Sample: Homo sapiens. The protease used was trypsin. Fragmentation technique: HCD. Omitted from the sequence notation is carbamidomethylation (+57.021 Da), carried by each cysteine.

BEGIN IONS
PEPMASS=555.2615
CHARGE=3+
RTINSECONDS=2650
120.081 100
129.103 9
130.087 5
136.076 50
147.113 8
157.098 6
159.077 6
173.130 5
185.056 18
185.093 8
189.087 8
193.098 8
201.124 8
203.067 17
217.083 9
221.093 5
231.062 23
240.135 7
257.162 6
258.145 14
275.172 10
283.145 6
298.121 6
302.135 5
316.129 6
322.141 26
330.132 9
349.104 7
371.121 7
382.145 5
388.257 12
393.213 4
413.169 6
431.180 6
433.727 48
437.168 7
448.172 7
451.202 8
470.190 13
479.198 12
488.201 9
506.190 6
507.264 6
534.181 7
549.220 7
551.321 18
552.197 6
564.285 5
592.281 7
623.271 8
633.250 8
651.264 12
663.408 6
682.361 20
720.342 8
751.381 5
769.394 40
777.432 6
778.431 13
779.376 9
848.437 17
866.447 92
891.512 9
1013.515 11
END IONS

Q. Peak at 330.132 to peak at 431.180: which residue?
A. The interval measures 101.048 and matches threonine (T), residue mass 101.048.

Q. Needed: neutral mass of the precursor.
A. 1662.763 Da, obtained as 3 × (m/z − 1.00728).

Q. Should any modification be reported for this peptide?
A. No, nothing to report.

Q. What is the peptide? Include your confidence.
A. DDVTGYFPSMYLQK
Chance of being right: 99%

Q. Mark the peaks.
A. y1+ (147.113); y2+ (275.172); y3+ (388.257); y4+ (551.321); y5+ (682.361); y6+ (769.394); y7+ (866.447); y7++ (433.727); y8+ (1013.515); y8++ (507.264); b2+ (231.062); b3+ (330.132); b4+ (431.180); b5+ (488.201); b6+ (651.264); y1-H2O+ (129.103); y1-NH3+ (130.087); y2-H2O+ (257.162); y2-NH3+ (258.145); y6-H2O+ (751.381); y7-H2O+ (848.437); b4-H2O+ (413.169); b5-H2O+ (470.190); b6-H2O+ (633.250); a2+ (203.067); a3+ (302.135); a6+ (623.271); internal PS-CO (157.098); internal TG (159.077); internal VT-CO (173.130); internal PS (185.093); internal GY-CO (193.098); internal VT (201.124); internal GY (221.093); internal TGY (322.141); internal SMY (382.145); internal PSMY (479.198); internal PSMYL (592.281); internal PSMYLQ (720.342); imm. F (120.081); imm. Y (136.076)

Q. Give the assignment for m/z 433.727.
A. m/z 433.727 represents y7++, namely the last 7 residues (PSMYLQK), charge 2+.